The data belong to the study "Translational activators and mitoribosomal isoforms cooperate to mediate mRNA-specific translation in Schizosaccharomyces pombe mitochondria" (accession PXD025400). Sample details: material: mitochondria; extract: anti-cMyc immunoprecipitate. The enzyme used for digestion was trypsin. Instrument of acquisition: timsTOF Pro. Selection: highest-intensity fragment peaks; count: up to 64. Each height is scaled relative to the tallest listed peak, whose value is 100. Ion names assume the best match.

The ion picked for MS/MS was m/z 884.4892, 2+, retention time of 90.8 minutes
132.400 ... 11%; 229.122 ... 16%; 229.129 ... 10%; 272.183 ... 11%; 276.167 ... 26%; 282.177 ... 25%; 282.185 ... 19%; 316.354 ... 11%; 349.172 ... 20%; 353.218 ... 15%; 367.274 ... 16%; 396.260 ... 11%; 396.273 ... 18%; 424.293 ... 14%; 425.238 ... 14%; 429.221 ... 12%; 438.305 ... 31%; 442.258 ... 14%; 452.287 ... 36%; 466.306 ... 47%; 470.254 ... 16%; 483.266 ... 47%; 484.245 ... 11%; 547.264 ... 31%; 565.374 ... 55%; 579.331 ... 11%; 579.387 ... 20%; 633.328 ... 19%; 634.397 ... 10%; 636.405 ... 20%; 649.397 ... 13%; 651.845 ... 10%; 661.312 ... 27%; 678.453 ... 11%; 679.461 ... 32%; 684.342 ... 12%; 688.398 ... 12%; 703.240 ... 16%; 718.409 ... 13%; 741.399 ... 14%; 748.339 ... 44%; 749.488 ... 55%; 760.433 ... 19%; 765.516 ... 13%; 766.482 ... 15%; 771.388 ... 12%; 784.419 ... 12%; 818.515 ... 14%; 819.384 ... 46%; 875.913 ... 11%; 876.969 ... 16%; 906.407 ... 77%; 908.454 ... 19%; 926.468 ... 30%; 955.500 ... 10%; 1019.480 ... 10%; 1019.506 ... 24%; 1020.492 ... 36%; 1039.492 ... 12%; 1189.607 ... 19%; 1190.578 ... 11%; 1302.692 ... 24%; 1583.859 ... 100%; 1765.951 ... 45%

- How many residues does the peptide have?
  The peptide has 17 residues.

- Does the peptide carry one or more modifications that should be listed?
  Yes, report oxidation on M16.

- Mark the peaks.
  [(282.177, "b3+"), (438.305, "a5+"), (452.287, "internal PLALG"), (466.306, "b5+"), (483.266, "y4-CH4SO+"), (547.264, "y4+"), (565.374, "internal PLALGL"), (579.387, "b6+"), (636.405, "b7+"), (651.845, "y12++"), (661.312, "y5+"), (684.342, "y6-CH4SO+"), (748.339, "y6+"), (749.488, "b8+"), (819.384, "y7+"), (906.407, "y8+"), (955.500, "y9-CH4SO+"), (1019.506, "y9+"), (1189.607, "y11+"), (1302.692, "y12+"), (1583.859, "y15+")]

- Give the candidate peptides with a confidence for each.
  AIPLALGLLSASNPQM[+15.9949]R
Estimated confidence: 0.98

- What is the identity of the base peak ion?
  m/z 1583.859 = y15+; the last 15 residues (PLALGLLSASNPQMR), charge 1+.

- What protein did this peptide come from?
  26S proteasome regulatory subunit rpn1 (rpn1, P87048), residues 670 to 686.